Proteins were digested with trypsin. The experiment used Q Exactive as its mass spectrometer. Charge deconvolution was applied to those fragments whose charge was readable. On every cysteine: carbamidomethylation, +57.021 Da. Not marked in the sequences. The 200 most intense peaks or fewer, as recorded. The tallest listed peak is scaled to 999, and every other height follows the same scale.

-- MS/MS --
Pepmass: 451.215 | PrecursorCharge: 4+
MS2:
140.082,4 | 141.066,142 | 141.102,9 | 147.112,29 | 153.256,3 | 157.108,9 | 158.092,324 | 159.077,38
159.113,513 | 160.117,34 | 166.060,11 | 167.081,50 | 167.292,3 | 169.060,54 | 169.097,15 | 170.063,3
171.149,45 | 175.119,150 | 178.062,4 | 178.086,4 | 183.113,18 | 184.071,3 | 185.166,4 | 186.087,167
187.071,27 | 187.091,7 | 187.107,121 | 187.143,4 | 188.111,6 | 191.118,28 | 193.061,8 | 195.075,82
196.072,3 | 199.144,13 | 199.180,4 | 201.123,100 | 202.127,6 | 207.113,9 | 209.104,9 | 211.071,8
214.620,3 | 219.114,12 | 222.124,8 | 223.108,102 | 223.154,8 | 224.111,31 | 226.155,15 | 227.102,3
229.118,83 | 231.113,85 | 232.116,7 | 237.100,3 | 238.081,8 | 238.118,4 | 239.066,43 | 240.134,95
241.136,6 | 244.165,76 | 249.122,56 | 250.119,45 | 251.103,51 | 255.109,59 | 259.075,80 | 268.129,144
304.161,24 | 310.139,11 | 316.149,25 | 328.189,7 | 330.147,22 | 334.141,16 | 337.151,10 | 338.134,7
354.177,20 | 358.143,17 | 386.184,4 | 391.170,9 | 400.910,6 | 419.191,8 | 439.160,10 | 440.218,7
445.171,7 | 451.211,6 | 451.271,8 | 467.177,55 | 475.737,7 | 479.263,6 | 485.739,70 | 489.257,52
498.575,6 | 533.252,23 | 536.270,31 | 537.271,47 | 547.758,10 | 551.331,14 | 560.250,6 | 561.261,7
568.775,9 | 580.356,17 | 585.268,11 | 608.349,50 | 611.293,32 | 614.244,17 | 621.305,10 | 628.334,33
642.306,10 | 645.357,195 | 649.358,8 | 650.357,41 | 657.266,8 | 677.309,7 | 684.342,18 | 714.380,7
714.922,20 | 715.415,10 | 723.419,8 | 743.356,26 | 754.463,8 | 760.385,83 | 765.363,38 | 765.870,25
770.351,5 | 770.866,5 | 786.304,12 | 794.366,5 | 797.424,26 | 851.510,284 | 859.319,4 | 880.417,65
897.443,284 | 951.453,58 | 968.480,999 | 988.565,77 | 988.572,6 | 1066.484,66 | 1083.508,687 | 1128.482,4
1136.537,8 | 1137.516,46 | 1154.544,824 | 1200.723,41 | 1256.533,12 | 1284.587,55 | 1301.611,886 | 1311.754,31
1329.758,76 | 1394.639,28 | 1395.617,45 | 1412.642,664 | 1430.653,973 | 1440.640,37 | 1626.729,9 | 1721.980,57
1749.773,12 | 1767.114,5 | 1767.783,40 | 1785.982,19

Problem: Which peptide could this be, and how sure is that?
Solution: NASVEFADAHDRWQR (confidence 0.99)

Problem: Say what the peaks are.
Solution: int. AS-18 (141.066), y1-18 (157.108), a2 (158.092), int. AS (159.077), int. SV-28 (159.113), int. SV-28 isotope (160.117), b2-17 (169.060), int. SV-18 (169.097), b2-17 isotope (170.063), y1 (175.119), b2 (186.087), int. AD (187.071), b2 isotope (187.091), int. SV (187.107), int. SV isotope (188.111), int. FA-28 (191.118), int. VE-28 (201.123), int. VE-28 isotope (202.127), int. AH (209.104), int. FA (219.114), int. VE (229.118), b3-18 (255.109), int. SVE (316.149), int. FAD (334.141), b4-18 (354.177), int. DAHD (439.160), y6-18^2 (440.218), precursor^4 (451.211), y7-18^2 (475.737), y3 (489.257), y8-18^2 (533.252), y9-18^2 (568.775), y4-17 (628.334), y10-18^2 (642.306), y4 (645.357), y5-17 (743.356), y5 (760.385), y12^2 (765.363), y12^2 isotope (765.870), y6-17 (880.417), y6 (897.443), y7-17 (951.453), y7 (968.480), y8-17 (1066.484), y8 (1083.508), y9-18 (1136.537), y9-17 (1137.516), y9 (1154.544), y10-17 (1284.587), y10 (1301.611), y11-18 (1412.642), y11 (1430.653)

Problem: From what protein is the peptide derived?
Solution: Acetyl-CoA carboxylase (pod-2, H2L0M0), residues 2036 to 2050.